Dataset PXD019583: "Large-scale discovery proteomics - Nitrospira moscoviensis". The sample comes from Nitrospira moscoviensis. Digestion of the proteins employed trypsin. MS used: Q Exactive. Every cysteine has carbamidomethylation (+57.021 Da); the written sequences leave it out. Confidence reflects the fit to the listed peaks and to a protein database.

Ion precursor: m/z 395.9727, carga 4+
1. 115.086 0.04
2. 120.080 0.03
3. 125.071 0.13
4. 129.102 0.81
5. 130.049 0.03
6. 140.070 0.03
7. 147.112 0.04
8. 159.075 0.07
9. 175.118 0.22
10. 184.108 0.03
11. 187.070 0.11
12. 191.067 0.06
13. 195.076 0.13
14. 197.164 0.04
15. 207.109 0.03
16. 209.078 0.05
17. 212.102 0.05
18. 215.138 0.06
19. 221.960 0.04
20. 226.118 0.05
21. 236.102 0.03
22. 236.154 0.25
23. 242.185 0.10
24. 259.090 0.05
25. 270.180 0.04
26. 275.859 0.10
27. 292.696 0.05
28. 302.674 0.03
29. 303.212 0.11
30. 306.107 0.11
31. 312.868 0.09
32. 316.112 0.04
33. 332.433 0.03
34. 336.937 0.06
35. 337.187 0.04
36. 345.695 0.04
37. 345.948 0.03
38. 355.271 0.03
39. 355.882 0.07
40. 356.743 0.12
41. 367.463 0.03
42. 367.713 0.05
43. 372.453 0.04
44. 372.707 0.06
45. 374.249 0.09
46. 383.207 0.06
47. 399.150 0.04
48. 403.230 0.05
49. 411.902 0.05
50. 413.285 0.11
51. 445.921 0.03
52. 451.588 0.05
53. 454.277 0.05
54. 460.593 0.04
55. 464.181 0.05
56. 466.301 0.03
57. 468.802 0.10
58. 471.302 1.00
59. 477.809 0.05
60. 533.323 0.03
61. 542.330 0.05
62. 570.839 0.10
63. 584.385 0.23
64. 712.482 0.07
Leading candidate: NPQTGEEIKIPAKR
Confidence: high
PTMs: none; Monoisotopic mass: 1579.8682 Da; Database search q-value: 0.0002; Precursor neutral mass: 1579.862 Da; Order not shown by the fragments: Q3-T4
Fragment matches:
471.30  y4
236.15  y4(2+)
584.39  y5
175.12  y1
195.08  b2-NH3
356.74  y6(2+)
413.29  y7(2+)
303.21  y2
187.07  int. GE
468.80  y8-H2O(2+)
275.86  y7(3+)
570.84  y10(2+)
242.19  int. IK
374.25  y3
712.48  y6
159.08  int. TG
226.12  int. PQ
212.10  b2
367.71  y13(4+)+i
259.09  int. EE
454.28  y4-NH3
542.33  y9(2+)
477.81  y8(2+)
292.70  y5(2+)
316.11  int. GEE
355.27  int. IKI
533.32  y9-H2O(2+)
184.11  a2
367.46  y13(4+)